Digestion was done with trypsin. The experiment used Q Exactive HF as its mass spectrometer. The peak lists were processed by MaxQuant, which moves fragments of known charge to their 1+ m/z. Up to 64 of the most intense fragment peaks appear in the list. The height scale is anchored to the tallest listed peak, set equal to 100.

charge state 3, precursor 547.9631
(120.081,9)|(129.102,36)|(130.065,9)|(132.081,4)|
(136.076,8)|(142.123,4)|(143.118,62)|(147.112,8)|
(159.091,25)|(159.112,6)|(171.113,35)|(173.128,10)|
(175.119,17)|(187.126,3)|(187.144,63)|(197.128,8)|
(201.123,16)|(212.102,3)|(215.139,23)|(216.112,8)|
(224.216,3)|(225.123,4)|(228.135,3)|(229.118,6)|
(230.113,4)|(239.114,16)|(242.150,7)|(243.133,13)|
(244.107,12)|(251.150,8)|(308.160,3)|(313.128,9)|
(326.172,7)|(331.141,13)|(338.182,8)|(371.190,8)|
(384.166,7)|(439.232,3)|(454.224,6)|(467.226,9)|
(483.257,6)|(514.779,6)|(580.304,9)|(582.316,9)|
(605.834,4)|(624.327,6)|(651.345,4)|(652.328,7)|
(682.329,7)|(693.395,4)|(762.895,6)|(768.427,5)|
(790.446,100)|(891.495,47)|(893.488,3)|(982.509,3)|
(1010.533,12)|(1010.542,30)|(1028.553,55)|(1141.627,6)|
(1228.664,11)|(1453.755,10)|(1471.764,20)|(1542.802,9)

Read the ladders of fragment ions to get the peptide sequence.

The precursor's neutral mass is 1640.867 Da, given m/z 547.9631 and charge 3+.

For the y series, read from the C-terminus and start from water plus a proton (19.018):
y1 175.119: +156.101 = R
y3 467.226: +292.107 = a gap (could be E + Y, in either order)
y4 580.304: +113.078 = L/I
y5 693.395: +113.091 = L/I
y6 790.446: +97.051 = P
y7 891.495: +101.049 = T
y8 1028.553: +137.058 = H
y9 1141.627: +113.074 = L/I
y10 1228.664: +87.037 = S
y12 1471.764: +243.100 = a gap (could be D + Q, or E + N, or G + W, in either order)
y13 1542.802: +71.038 = A
From the last y ion up to MH+: 99.07 = V

The b ions, taken from the N-terminus, build up from a proton (1.007):
b2 171.113: +170.106 = a gap (could be A + V, or G + L/I, in either order)
b3 228.135: +57.022 = G

Given the precursor mass, the b ion at 228.135 and the y ion at 1228.664 break bonds that are 186.08 apart: W

That gives VAGWSLHTPLL(292.107 Da)R; these steps do not settle the rest. Any L could be I.

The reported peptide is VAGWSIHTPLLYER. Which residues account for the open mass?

292.107 Da is YE, whose residues add up to 292.106.
Whole peptide: calculated 1640.867 Da, measured 1640.867.

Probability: 99%
Peak labels: imm. Y 136.08; a_2 143.12; imm. W 159.09; b_2 171.11; SI-CO internal 173.13; y_1 175.12; SI internal 201.12; GW-CO internal 216.11; b_3 228.14; HT internal 239.11; GW internal 244.11; IH internal 251.15; GWS-H2O internal 313.13; GWS internal 331.14; SIH internal 338.18; SIHT internal 439.23; y_3 467.23; y_8++ 514.78; y_4 580.30; y_10-H2O++ 605.83; y_5 693.40; y_13-H2O++ 762.90; y_6 790.45; y_7 891.50; y_8-H2O 1010.54; y_8 1028.55; y_9 1141.63; y_10 1228.66; y_12-H2O 1453.76; y_12 1471.76; y_13 1542.80